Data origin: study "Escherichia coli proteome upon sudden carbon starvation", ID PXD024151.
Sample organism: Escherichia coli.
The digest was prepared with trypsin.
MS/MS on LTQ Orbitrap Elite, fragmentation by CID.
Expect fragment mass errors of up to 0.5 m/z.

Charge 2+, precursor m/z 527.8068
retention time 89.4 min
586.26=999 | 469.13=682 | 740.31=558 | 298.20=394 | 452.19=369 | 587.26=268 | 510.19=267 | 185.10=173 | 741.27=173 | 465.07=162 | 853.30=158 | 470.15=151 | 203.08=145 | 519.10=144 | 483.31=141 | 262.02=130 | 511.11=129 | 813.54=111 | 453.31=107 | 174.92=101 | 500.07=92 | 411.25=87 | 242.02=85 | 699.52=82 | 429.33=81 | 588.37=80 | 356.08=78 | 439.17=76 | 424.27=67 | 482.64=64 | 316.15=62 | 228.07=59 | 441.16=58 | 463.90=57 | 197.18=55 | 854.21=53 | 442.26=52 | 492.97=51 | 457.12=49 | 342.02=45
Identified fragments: 174.92 = y1, 262.02 = y2, 586.26 = y5, 463.90 = y8²⁺, 242.02 = b3, 356.08 = b4, 469.13 = b5, 452.19 = b5-NH3, 441.16 = a5, 453.31 = b5-NH3 isotope, 470.15 = b5 isotope, 587.26 = y5 isotope
Plausible peptides:
- GALNIPNLSR - almost certain
Formula: C45H79N15O14; Monoisotopic mass: 1053.5931 Da; Precursor mass error: +5.6 ppm; Matched intensity: 46%; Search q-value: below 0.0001; From protein: tRNA-dihydrouridine(16) synthase (dusC, Q8XEC6); Protein's organism: Escherichia coli; Observed mass: 1053.599 Da